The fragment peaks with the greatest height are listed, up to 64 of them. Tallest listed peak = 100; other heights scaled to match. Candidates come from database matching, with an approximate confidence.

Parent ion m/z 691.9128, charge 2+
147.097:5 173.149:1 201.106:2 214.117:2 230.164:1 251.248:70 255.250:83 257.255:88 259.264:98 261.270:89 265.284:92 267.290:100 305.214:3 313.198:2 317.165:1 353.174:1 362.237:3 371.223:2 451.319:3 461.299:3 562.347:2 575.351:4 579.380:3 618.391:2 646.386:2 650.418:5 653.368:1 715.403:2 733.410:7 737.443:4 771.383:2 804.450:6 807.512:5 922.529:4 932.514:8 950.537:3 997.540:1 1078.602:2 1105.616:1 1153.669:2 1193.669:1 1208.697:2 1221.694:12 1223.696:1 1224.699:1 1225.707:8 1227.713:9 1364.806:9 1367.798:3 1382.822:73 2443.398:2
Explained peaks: y1 (451.32), y2 (579.38), y3 (650.42), y4 (737.44), y6 (922.53), b1 (362.24), b2 (461.30), b3 (575.35), b4 (646.39), b5 (733.41), b6 (804.45), b7 (932.51), y2-NH3 (562.35), b5-H2O (715.40), a4 (618.39), precursor (1382.82), tag ion (305.21)
Matches: {"[TMTpro]-GVNASAQK[TMTpro]": "strong, 90%"}
Formula: C47[13C]14H105N13[15N]4O18
Monoisotopic mass: 1381.8175 Da
Explained intensity: 16%
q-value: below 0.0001
Measured neutral mass: 1381.811 Da
Order not shown by the fragments: none

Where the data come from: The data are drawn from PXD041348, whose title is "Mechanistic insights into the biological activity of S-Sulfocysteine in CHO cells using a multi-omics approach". Species sampled: Cricetulus griseus. The sample: run type: fraction series; strain: CHO-K1 GS; material: cells; extract: tryptic peptides, high pH reversed-phase fraction; fraction: fraction 3. Enzyme used for proteolysis: trypsin. Tandem mass spectra were obtained on timsTOF Pro.